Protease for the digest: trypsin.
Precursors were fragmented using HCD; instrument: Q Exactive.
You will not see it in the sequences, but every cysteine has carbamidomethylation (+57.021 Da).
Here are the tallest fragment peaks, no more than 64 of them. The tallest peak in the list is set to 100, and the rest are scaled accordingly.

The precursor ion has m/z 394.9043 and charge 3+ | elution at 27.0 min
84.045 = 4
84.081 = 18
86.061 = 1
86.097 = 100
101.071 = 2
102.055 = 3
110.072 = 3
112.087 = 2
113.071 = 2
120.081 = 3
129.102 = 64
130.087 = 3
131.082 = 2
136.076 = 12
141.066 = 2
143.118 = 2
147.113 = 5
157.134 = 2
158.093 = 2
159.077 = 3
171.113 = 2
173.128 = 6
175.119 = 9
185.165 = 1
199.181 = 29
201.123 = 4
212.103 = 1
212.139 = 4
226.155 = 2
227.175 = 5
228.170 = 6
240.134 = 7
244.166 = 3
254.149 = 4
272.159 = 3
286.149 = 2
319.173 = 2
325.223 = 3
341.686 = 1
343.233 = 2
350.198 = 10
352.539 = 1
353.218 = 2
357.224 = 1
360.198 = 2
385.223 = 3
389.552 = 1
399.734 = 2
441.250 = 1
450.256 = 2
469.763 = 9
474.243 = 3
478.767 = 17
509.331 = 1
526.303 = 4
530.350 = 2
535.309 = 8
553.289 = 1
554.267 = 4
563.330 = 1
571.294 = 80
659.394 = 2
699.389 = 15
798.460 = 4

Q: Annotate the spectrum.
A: 175.119 is y1 +R, 360.198 is y3 +AN, 474.243 is y4 +N, 571.294 is y5 +P, 286.149 is y5++, 699.389 is y6 +K, 350.198 is y6++, 798.460 is y7 +V, 399.734 is y7++, 450.256 is y8++ +T, 478.767 is y9++ +G, 535.309 is y10++ +L, 227.175 is b2 +IL, 158.093 is y1-NH3, 554.267 is y5-NH3, 341.686 is y6-NH3++, 441.250 is y8-H2O++, 469.763 is y9-H2O++, 526.303 is y10-H2O++, 199.181 is a2, 131.082 is int(GT-CO), 141.066 is int(GT-H2O), 143.118 is int(LG-CO), 159.077 is int(GT), 171.113 is int(LG), 173.128 is int(TV-CO), 201.123 is int(TV), 212.103 is int(PN), 226.155 is int(KP), 228.170 is int(VK), 254.149 is int(LGT-H2O), 272.159 is int(LGT), 325.223 is int(VKP), 84.081 is imm. K-NH3, 86.097 is imm. L/I, 112.087 is imm. R-NH3

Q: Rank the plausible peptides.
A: ILGTVKPNANR, probability 0.99

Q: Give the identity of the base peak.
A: m/z 86.097: imm. L/I, the immonium ion of leucine or isoleucine.